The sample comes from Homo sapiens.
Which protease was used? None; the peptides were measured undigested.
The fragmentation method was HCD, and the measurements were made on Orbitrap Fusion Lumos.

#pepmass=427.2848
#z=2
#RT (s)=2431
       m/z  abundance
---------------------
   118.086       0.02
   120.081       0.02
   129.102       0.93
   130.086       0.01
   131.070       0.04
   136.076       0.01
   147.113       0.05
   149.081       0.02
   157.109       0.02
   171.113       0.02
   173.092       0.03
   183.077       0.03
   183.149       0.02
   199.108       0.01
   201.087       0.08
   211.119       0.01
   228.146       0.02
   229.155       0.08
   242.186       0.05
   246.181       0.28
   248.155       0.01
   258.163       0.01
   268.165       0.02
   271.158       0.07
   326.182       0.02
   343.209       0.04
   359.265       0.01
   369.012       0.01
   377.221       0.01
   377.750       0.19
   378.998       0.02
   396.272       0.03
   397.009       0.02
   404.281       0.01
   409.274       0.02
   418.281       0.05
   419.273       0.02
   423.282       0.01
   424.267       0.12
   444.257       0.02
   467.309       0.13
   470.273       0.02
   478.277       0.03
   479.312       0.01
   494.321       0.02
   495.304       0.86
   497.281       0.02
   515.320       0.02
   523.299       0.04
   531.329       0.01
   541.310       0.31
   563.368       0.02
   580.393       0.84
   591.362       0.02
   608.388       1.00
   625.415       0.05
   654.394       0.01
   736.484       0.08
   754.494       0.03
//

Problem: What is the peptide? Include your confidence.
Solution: RAPVAIKV
Conf.: near certain, 99%

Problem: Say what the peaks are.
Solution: y1 (118.086); y2 (246.181); y3 (359.265); b2 (228.146); b4 (424.267); b5 (495.304); b5²⁺ (248.155); b6 (608.388); b7 (736.484); y2-NH3 (229.155); b2-NH3 (211.119); b5-NH3 (478.277); b6-NH3 (591.362); a4 (396.272); a5 (467.309); a6 (580.393); precursor-H2O²⁺ (418.281); internal VA (171.113); internal IK (242.186); internal APV (268.165)

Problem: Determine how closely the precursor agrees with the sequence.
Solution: The m/z calculates to 427.2845, so the error is +0.6 ppm.

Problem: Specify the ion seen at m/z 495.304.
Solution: The m/z 495.304 peak is b5, meaning the first 5 residues (RAPVA), charge 1+.

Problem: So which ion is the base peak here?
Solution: m/z 608.388 is identified as b6, representing the first 6 residues (RAPVAI), charge 1+.